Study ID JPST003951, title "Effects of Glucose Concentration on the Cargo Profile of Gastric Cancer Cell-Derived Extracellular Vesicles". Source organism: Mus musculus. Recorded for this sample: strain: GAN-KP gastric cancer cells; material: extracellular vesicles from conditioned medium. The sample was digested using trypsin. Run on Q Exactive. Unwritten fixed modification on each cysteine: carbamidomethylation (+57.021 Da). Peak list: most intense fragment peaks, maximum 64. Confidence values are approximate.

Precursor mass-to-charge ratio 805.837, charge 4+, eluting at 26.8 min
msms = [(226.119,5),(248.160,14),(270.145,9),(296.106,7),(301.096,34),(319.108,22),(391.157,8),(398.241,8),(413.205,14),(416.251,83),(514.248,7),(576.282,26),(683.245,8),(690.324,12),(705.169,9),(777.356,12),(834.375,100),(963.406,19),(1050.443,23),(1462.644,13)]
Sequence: ASCYNSPLGCCSDGKTPSLDSEGSNCPATK
Certainty: highly likely
Modifications: only the fixed ones
Theoretical neutral mass: 3219.3213 Da
Backbone bonds with an ion: 10 of 29
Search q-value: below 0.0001
Neutral mass: 3219.319 Da
Fragment matches:
ion	m/z
y(2)+ +TK	248.160
y(4)+ +PA	416.251
y(5)+ +C	576.282
y(6)+ +N	690.324
y(7)+ +S	777.356
y(8)+ +G	834.375
y(10)+ +SE	1050.443
y(14)+	1462.644
b(3)+ +ASC	319.108
b(6)+ +YNS	683.245
y(4)-H2O+	398.241
b(3)-H2O+	301.096
internal PAT	270.145
internal PSLD	413.205